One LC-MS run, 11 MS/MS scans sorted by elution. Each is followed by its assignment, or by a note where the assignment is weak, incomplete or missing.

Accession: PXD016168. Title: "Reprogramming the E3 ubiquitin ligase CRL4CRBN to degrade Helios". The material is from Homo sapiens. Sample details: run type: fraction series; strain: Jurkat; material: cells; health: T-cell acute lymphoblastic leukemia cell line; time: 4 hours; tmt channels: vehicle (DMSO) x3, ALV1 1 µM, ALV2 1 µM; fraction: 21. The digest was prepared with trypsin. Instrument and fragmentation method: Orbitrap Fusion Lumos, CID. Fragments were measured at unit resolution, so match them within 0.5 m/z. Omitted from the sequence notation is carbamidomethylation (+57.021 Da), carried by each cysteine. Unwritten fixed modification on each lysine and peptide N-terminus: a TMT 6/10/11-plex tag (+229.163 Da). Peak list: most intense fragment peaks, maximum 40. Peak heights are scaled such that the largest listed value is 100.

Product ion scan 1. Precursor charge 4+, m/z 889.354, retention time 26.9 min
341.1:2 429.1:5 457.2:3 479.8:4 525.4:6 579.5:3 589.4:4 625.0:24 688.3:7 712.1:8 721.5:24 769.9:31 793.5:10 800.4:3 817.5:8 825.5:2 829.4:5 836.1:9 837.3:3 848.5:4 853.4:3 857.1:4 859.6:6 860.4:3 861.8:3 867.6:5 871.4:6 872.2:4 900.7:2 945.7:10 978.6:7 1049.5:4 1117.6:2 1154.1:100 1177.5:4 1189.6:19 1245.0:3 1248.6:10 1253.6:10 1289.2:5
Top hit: SCEDPCAQAPCEQQCEPGGPQGYSCHCR [weak, 60%]
Measured neutral mass: 3553.387 Da
Interpreted peaks: 688.3 -> y12²⁺, 1154.1 -> y19²⁺, 769.9 -> y19³⁺, 1189.6 -> y20²⁺, 793.5 -> y20³⁺, 1253.6 -> y21²⁺, 836.1 -> y21³⁺, 1289.2 -> y22²⁺, 945.7 -> y24³⁺, 721.5 -> b4, 978.6 -> b6, 1177.5 -> b8, 1248.6 -> b9, 625.0 -> b9²⁺, 800.4 -> b5-H2O

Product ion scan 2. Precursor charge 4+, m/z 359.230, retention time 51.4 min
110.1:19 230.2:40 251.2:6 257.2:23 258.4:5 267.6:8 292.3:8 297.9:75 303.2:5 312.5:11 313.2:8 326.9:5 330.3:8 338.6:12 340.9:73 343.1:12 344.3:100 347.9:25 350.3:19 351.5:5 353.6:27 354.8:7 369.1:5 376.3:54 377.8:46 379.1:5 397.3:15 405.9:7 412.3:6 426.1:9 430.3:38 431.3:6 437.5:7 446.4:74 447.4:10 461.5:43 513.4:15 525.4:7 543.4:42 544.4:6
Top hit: LSIHLQHK [very strong, 99%]
Source protein: Condensin-2 complex subunit G2 (NCAPG2, Q86XI2) | Taxon: Homo sapiens | Measured neutral mass: 1432.891 Da
Interpreted peaks: 376.3 -> y1, 513.4 -> y2, 257.2 -> y2²⁺, 377.8 -> y4²⁺, 446.4 -> y5²⁺, 297.9 -> y5³⁺, 430.3 -> b2, 543.4 -> b3, 340.9 -> b4²⁺, 397.3 -> b5²⁺, 461.5 -> b6²⁺, 353.6 -> b7³⁺, 412.3 -> b2-H2O, 525.4 -> b3-H2O, 110.1 -> imm. H, 431.3 -> b2 iso1, 544.4 -> b3 iso1

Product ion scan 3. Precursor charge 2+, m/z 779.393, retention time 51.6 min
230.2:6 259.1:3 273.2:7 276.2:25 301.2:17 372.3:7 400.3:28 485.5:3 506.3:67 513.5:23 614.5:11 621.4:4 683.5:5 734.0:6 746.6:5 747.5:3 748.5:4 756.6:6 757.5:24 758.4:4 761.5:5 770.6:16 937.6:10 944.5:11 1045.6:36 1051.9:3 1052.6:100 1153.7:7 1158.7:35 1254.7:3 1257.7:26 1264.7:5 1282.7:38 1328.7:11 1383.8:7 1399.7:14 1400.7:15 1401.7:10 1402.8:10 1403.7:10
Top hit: AVITCYDTETR [very strong, 99%]
Source protein: Kelch-like protein 11 (KLHL11, Q9NVR0) | Taxon: Homo sapiens | Measured neutral mass: 1556.771 Da
Interpreted peaks: 276.2 -> y2, 506.3 -> y4, 621.4 -> y5, 944.5 -> y7, 1045.6 -> y8, 1158.7 -> y9, 1257.7 -> y10, 301.2 -> b1, 400.3 -> b2, 513.5 -> b3, 614.5 -> b4, 937.6 -> b6, 1052.6 -> b7, 1153.7 -> b8, 1282.7 -> b9, 1383.8 -> b10, 259.1 -> y2-NH3, 756.6 -> b5-H2O, 757.5 -> b5-NH3, 1264.7 -> b9-H2O, 273.2 -> a1, 372.3 -> a2, 485.5 -> a3, 746.6 -> a5, 1254.7 -> a9, 770.6 -> p-H2O²⁺, 758.4 -> b5-NH3 iso1

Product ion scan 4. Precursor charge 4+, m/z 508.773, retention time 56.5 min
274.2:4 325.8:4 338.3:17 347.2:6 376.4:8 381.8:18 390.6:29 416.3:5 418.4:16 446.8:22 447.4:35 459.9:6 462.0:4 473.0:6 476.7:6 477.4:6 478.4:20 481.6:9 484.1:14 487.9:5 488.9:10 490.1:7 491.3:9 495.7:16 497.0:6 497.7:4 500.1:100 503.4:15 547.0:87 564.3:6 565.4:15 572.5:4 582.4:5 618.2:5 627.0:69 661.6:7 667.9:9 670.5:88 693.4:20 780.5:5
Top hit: TFSQSCSLLEHHK [very strong, 99%]
Source protein: Zinc finger protein with KRAB and SCAN domains 4 (ZKSCAN4, Q969J2) | Taxon: Homo sapiens | Measured neutral mass: 2031.063 Da
Interpreted peaks: 376.4 -> y1, 325.8 -> y3²⁺, 446.8 -> y5²⁺, 503.4 -> y6²⁺, 547.0 -> y7²⁺, 627.0 -> y8²⁺, 418.4 -> y8³⁺, 670.5 -> y9²⁺, 447.4 -> y9³⁺, 478.4 -> b2, 565.4 -> b3, 693.4 -> b4, 780.5 -> b5

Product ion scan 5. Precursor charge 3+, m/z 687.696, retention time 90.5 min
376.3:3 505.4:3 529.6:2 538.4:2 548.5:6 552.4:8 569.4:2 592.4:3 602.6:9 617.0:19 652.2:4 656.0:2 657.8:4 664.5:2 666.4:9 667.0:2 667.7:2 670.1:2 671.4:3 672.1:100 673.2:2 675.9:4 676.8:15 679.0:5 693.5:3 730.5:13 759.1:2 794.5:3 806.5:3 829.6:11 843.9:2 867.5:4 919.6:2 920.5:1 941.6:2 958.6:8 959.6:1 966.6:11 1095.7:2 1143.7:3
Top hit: YWSSNVHEVQGAVLSR [very strong, 99%]
Source protein: Oxysterol-binding protein-related protein 7 (OSBPL7, Q9BZF2) | Taxon: Homo sapiens | Measured neutral mass: 2060.066 Da
Interpreted peaks: 602.6 -> y6, 730.5 -> y7, 829.6 -> y8, 958.6 -> y9, 1095.7 -> y10, 548.5 -> y10²⁺, 867.5 -> b5, 966.6 -> b6, 552.4 -> b7²⁺, 617.0 -> b8²⁺, 759.1 -> b11²⁺, 794.5 -> b12²⁺, 666.4 -> b3 or b9²⁺, 959.6 -> y9 iso1

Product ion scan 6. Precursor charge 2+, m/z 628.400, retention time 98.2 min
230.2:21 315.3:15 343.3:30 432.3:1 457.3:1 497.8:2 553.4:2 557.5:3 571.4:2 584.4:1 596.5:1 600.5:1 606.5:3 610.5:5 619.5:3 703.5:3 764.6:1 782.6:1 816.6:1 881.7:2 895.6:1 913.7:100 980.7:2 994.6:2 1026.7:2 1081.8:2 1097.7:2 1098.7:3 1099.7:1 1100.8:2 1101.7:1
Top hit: IPIAGTVVTR [very strong, 99%]
Source protein: Rho guanine nucleotide exchange factor 6 (ARHGEF6, Q15052) | Taxon: Homo sapiens | Measured neutral mass: 1254.785 Da
Interpreted peaks: 703.5 -> y7, 913.7 -> y9, 343.3 -> b1, 782.6 -> b6, 881.7 -> b7, 980.7 -> b8, 1081.8 -> b9, 557.5 -> y5-H2O, 606.5 -> b4-H2O, 315.3 -> a1, 619.5 -> p-H2O²⁺

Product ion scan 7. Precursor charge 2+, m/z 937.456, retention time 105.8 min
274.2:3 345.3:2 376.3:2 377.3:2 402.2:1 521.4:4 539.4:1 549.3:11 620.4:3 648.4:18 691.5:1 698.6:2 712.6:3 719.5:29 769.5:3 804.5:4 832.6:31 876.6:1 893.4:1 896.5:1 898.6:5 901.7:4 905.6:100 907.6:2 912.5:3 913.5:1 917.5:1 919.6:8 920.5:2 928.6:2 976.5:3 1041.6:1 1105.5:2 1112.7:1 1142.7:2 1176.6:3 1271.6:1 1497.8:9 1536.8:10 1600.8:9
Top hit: M[Oxidation]PEEEDEAPVLDVR [strong, 90%]
Source protein: REST corepressor 1 (RCOR1, Q9UKL0) | Taxon: Homo sapiens | Measured neutral mass: 1872.897 Da
Interpreted peaks: 274.2 -> y2, 769.5 -> y7, 898.6 -> y8, 1497.8 -> y13, 377.3 -> b1, 976.5 -> b6, 1105.5 -> b7, 1176.6 -> b8, 1600.8 -> b12, 928.6 -> p-H2O²⁺

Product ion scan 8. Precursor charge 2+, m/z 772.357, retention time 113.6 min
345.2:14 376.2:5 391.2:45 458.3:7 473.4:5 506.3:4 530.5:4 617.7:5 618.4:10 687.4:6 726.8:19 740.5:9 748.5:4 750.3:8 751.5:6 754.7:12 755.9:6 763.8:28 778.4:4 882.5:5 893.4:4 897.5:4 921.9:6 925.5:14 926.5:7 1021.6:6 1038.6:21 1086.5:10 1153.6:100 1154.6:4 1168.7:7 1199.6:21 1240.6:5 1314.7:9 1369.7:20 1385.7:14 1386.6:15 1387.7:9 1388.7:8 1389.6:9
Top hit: DLCCFLDSER [very strong, 99%]
Source protein: Coiled-coil domain-containing protein 85B (CCDC85B, Q15834) | Taxon: Homo sapiens | Measured neutral mass: 1542.699 Da
Interpreted peaks: 391.2 -> y3, 506.3 -> y4, 1086.5 -> y8, 1199.6 -> y9, 345.2 -> b1, 458.3 -> b2, 618.4 -> b3, 778.4 -> b4, 925.5 -> b5, 1038.6 -> b6, 1153.6 -> b7, 1240.6 -> b8, 1369.7 -> b9, 748.5 -> y6-H2O, 750.3 -> a4, 897.5 -> a5, 1154.6 -> b7 iso1

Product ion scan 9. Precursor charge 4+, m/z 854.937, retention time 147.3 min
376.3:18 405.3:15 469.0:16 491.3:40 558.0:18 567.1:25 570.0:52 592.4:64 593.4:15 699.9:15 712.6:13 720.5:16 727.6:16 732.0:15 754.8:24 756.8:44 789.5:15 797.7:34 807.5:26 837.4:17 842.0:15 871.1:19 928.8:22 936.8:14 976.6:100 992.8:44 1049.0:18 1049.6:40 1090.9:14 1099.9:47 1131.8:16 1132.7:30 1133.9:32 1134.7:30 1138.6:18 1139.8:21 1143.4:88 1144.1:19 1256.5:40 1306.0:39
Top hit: HLGADNVSDPTSGLDFQLTSPEVSQTDK [very strong, 99%]
Source protein: DENN domain-containing protein 1B (DENND1B, Q6P3S1) | Taxon: Homo sapiens | Measured neutral mass: 3415.719 Da
Interpreted peaks: 376.3 -> y1, 491.3 -> y2, 592.4 -> y3, 720.5 -> y4, 807.5 -> y5, 1132.7 -> y8, 567.1 -> y8²⁺, 837.4 -> b6, 469.0 -> b7²⁺, 1138.6 -> b9, 570.0 -> b9²⁺, 712.6 -> b12²⁺, 797.7 -> b14²⁺, 928.8 -> b16²⁺, 992.8 -> b17²⁺, 1049.0 -> b18²⁺, 1099.9 -> b19²⁺, 1143.4 -> b20²⁺, 1256.5 -> b22²⁺, 1306.0 -> b23²⁺, 789.5 -> y5-H2O, 593.4 -> y3 iso1

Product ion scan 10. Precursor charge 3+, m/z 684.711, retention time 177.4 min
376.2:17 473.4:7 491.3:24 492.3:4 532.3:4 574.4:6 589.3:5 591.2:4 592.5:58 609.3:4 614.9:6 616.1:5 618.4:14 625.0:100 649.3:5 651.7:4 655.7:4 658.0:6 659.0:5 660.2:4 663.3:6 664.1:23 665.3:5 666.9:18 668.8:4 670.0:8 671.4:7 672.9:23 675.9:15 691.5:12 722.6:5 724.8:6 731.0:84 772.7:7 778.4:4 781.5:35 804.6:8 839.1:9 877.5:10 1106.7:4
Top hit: QAM[Oxidation]TSIWNALVTDK [strong, 90%]
Source protein: Proteasome adapter and scaffold protein ECM29 (ECPAS, Q5VYK3) | Taxon: Homo sapiens | Measured neutral mass: 2051.111 Da
Interpreted peaks: 376.2 -> y1, 491.3 -> y2, 592.5 -> y3, 691.5 -> y4, 804.6 -> y5, 877.5 -> b6, 532.3 -> b7²⁺, 589.3 -> b8²⁺, 625.0 -> b9²⁺, 731.0 -> b11²⁺, 781.5 -> b12²⁺, 473.4 -> y2-H2O, 574.4 -> y3-H2O, 772.7 -> b12-H2O²⁺, 839.1 -> b13²⁺ or y13-H2O²⁺, 492.3 -> y2 iso1

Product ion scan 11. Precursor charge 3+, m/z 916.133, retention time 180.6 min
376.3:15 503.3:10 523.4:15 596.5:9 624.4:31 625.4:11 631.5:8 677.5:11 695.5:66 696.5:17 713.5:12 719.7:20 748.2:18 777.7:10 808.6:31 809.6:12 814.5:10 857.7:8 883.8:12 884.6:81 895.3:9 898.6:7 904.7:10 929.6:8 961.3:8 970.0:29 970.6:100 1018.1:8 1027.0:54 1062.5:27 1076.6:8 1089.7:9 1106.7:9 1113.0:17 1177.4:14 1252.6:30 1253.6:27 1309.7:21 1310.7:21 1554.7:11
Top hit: GESPLTDCYGPFSGQLIATM[Oxidation]K [very strong, 99%]
Source protein: Elongation factor-like GTPase 1 (EFL1, Q7Z2Z2) | Taxon: Homo sapiens | Measured neutral mass: 2745.377 Da
Interpreted peaks: 376.3 -> y1, 523.4 -> y2, 624.4 -> y3, 695.5 -> y4, 808.6 -> y5, 1106.7 -> y8, 719.7 -> y11²⁺, 748.2 -> y12²⁺, 503.3 -> b3, 713.5 -> b5, 814.5 -> b6, 929.6 -> b7, 1252.6 -> b9, 1309.7 -> b10, 777.7 -> b12²⁺, 970.0 -> b16²⁺, 1027.0 -> b17²⁺, 1062.5 -> b18²⁺, 1113.0 -> b19²⁺, 677.5 -> y4-H2O, 961.3 -> b16-H2O²⁺, 1177.4 -> b20-H2O²⁺, 904.7 -> b15-H2O²⁺ or y6-NH3, 1089.7 -> b8 or y8-NH3, 625.4 -> y3 iso1, 696.5 -> y4 iso1, 809.6 -> y5 iso1, 1253.6 -> b9 iso1, 1310.7 -> b10 iso1